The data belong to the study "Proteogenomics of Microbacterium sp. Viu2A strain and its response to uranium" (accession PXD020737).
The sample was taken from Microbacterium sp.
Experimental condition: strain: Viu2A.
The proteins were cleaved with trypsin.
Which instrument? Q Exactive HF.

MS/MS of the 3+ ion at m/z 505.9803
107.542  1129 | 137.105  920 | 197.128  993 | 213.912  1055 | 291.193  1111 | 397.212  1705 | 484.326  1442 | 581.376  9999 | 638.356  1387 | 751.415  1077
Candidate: VPLADAALLAPVIPR [probable]
PTMs: none
Formula: C71H122N18O18
Monoisotopic mass: 1514.9184 Da
Error: +0.4 ppm
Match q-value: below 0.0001
Order taken from the database: V1-P2, L3-A7, L8-A10, V12-R15
Peak identities:
107.542  1129 ? | 137.105  920 ? | 197.128  993 b2 | 213.912  1055 ? | 291.193  1111 y5^2 | 397.212  1705 ? | 484.326  1442 y4 | 581.376  9999 y5 | 638.356  1387 b7 | 751.415  1077 ?